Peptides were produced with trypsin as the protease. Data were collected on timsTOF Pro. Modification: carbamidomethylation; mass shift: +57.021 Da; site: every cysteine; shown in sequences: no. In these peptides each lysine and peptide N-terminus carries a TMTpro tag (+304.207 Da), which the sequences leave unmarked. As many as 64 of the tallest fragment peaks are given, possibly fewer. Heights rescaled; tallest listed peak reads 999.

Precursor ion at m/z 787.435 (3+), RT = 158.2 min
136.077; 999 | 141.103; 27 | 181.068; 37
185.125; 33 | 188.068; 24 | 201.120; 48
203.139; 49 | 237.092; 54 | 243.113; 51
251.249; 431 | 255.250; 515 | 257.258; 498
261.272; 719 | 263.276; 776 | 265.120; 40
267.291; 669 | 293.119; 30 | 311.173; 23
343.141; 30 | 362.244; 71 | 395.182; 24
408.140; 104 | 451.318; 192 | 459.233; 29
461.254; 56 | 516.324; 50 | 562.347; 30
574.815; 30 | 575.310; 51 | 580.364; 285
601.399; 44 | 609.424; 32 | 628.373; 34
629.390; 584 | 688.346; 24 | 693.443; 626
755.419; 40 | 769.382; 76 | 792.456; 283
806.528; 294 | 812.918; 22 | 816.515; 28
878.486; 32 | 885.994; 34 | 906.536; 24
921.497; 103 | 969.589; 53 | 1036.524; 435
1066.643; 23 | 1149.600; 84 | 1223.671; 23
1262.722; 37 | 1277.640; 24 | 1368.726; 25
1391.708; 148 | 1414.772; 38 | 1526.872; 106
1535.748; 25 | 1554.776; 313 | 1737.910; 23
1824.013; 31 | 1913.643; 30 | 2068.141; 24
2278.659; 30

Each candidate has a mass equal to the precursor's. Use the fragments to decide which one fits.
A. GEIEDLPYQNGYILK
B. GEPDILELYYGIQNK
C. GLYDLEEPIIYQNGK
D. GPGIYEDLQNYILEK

D, peptide GPGIYEDLQNYILEK.

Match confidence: 99%
What each peak is: 451.318 (y1); 580.364 (y2); 693.443 (y3); 806.528 (y4); 969.589 (y5); 629.390 (b4); 792.456 (b5); 921.497 (b6); 1036.524 (b7); 1149.600 (b8); 1391.708 (b10); 1554.776 (b11); 562.347 (y2-18); 601.399 (a4); 408.140 (int YED); 136.077 (immonium Y)